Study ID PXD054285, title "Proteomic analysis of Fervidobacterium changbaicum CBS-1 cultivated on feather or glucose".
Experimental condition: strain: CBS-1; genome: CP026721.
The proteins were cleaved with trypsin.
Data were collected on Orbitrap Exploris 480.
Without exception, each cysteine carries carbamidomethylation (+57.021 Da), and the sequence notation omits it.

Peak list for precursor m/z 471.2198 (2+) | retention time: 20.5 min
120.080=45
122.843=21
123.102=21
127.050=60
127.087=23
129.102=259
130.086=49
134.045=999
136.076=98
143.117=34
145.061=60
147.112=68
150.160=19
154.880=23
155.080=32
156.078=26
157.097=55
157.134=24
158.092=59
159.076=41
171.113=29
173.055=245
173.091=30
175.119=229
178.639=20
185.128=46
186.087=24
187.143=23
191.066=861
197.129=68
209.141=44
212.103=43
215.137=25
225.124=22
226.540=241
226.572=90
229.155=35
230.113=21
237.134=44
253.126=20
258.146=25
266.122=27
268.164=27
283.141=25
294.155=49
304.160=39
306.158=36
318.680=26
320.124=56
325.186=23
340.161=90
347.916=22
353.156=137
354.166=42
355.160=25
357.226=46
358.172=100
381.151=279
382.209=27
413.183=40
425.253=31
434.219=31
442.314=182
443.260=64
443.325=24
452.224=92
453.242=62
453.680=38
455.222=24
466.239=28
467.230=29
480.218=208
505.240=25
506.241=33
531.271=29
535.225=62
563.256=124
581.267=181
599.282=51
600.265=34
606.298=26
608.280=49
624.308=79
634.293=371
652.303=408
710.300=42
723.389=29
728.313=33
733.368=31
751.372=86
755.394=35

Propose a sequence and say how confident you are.
DAGHVTAVGD (confidence 0.99)

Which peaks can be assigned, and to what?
[(129.10, "VG-CO internal"), (134.05, "y1"), (143.12, "AV-CO internal"), (155.08, "TA-H2O internal"), (157.10, "VG internal"), (159.08, "a2"), (171.11, "AV internal"), (173.06, "y2-H2O"), (173.09, "TA internal"), (191.07, "y2"), (209.14, "HV-CO internal"), (237.13, "HV internal"), (266.12, "AGH internal"), (294.16, "GHV internal"), (353.16, "a4"), (381.15, "b4"), (452.22, "a5"), (480.22, "b5"), (563.26, "b6-H2O"), (581.27, "b6"), (624.31, "a7"), (634.29, "b7-H2O"), (652.30, "b7"), (733.37, "b8-H2O"), (751.37, "b8")]

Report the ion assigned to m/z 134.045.
The ion at m/z 134.045 is y1, corresponding to the last residue (D), charge 1+.

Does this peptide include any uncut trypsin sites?
There are none.

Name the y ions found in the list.
y1 and y2.

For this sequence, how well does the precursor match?
With a calculated m/z of 471.2198, the error comes to 0.0 ppm.